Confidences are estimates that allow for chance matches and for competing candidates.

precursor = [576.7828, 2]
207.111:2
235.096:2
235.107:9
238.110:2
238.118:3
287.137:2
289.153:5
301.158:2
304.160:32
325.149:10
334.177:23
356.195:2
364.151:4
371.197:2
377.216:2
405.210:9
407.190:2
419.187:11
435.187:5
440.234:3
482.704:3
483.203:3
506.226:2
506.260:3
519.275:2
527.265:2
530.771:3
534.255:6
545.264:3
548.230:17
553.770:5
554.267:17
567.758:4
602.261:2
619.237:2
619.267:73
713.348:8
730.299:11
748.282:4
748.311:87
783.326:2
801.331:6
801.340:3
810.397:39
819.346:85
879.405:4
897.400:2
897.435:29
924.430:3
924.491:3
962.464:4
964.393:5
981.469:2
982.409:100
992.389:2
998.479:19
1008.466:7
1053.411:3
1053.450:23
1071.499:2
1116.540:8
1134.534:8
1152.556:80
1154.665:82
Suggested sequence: [+57.0215]-PTSPWSHQR
Probability correct: 30%
Observed mass: 1151.551 Da
Labelled peaks:
207.111:2 ?
235.096:2 ?
235.107:9 ?
238.110:2 ?
238.118:3 b2-H2O
287.137:2 ?
289.153:5 ?
301.158:2 ?
304.160:32 ?
325.149:10 b3-H2O
334.177:23 ?
356.195:2 ?
364.151:4 ?
371.197:2 ?
377.216:2 ?
405.210:9 ?
407.190:2 ?
419.187:11 ?
435.187:5 ?
440.234:3 y3
482.704:3 ?
483.203:3 ?
506.226:2 ?
506.260:3 ?
519.275:2 ?
527.265:2 y4
530.771:3 ?
534.255:6 ?
545.264:3 ?
548.230:17 ?
553.770:5 ?
554.267:17 ?
567.758:4 ?
602.261:2 ?
619.237:2 ?
619.267:73 ?
713.348:8 y5
730.299:11 ?
748.282:4 ?
748.311:87 ?
783.326:2 ?
801.331:6 ?
801.340:3 ?
810.397:39 y6
819.346:85 ?
879.405:4 y7-H2O
897.400:2 ?
897.435:29 y7
924.430:3 ?
924.491:3 ?
962.464:4 ?
964.393:5 ?
981.469:2 y8-NH3
982.409:100 ?
992.389:2 ?
998.479:19 y8
1008.466:7 ?
1053.411:3 ?
1053.450:23 ?
1071.499:2 ?
1116.540:8 ?
1134.534:8 ?
1152.556:80 parent
1154.665:82 ?

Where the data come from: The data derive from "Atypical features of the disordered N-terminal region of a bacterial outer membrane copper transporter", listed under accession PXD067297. The sample was obtained from Caulobacter vibrioides NA1000. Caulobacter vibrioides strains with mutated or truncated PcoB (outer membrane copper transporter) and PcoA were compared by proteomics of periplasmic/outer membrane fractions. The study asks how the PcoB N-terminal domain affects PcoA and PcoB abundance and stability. The peptides come from proteins digested with trypsin. Which instrument? timsTOF Pro.